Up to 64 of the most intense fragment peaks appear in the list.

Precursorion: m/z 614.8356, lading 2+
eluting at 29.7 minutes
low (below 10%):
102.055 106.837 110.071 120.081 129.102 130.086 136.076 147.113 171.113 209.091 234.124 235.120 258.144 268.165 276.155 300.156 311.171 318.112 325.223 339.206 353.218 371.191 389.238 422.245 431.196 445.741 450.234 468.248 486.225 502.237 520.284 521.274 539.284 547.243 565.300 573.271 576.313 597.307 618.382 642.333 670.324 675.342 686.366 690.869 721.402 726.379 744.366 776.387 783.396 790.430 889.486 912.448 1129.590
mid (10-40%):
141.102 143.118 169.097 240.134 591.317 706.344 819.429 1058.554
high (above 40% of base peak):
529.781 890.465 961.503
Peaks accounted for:
529.781	y10(2+)
890.465	y8
961.503	y9
169.097	internal AP
141.102	internal AP-CO
240.134	internal APA
706.344	y6
819.429	y7
1058.554	y10
143.118	a2
591.317	y5
171.113	b2
276.155	y2
129.102	y1-H2O
468.248	internal PAALD
147.113	y1
389.238	y3
539.284	internal PAALDA
353.218	internal PAAL
565.300	y11(2+)
258.144	y2-H2O
520.284	y4
431.196	internal LDAM
130.086	y1-NH3
300.156	internal ALD
1129.590	y11
268.165	b3
339.206	b4
318.112	internal DAM
311.171	internal APAA
371.191	internal AALD
102.055	imm. E
Call: VAPAALDAMIEK (confidence 99%)
Modified residues: none
Molecular formula: C54H93N13O17S
Theoretical neutral mass: 1227.6533 Da
Precursor error: +2.7 ppm
Intensity explained: 86%
From protein: ABC transporter related (Amuc_0335, B2UMW8)
Residues the ladder does not order: none

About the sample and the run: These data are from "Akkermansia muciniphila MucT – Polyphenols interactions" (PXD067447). The biological material was derived from Akkermansia muciniphila ATCC BAA-835. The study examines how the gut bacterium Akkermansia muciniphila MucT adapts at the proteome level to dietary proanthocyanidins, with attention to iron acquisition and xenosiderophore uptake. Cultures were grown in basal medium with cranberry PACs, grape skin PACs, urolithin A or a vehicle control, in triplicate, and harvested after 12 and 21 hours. Recorded for this sample: strain: MucT (ATCC BAA-835); material: cells; medium: basal medium; treatment: vehicle control; time: 12 h. Protein cleavage by trypsin. The measurements used Orbitrap Exploris 480 as the mass spectrometer and HCD for fragmentation.